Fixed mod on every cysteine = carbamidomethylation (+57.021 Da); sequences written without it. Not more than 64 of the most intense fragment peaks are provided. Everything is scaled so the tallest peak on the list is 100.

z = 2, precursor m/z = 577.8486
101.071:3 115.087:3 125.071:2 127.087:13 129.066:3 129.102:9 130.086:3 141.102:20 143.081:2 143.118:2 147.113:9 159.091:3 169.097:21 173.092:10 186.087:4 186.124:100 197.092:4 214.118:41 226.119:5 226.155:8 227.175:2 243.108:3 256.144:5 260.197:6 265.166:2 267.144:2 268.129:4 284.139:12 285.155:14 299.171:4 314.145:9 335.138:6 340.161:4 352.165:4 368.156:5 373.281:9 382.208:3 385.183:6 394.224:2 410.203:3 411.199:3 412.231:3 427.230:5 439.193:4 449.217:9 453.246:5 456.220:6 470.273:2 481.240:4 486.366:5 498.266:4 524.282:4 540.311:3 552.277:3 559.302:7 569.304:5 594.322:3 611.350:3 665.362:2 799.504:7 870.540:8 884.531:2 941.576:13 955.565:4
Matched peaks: 147.113 (y1), 260.197 (y2), 373.281 (y3), 486.366 (y4), 799.504 (y8), 870.540 (y9), 941.576 (y10), 214.118 (b2), 285.155 (b3), 129.102 (y1-H2O), 130.086 (y1-NH3), 197.092 (b2-NH3), 267.144 (b3-H2O), 268.129 (b3-NH3), 186.124 (a2), 101.071 (internal-AG-CO), 115.087 (internal-AA-CO), 129.066 (internal-AG), 143.081 (internal-AA), 186.087 (internal-AN), 227.175 (internal-IL), 243.108 (internal-GAN), 299.171 (internal-NAI), 314.145 (internal-AGAN)
Best match: NVAAGANAILLK
Confidence in the match: 0.98
Share of listed intensity explained: 55%
Measured neutral mass: 1153.683 Da
Order taken from the database: N1-V2, G5-A8

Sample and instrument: Organism of origin: Synechococcus elongatus PCC 7942 = FACHB-805. Isolated thylakoid membranes digested in-solution with trypsin (Rapigest, ammonium bicarbonate), C18 StageTip desalting; nanoLC-MS/MS on a Q Exactive in data-dependent top-10 mode; label-free quantification in Progenesis QI. Recorded for this sample: strain: PCC 7942; material: isolated thylakoid membranes; genotype: wild type; medium: BG11; treatment: growth light (40 µmol photons m-2 s-1); time: 14 days. Peptides were produced with trypsin as the protease. Spectra were acquired on Q Exactive.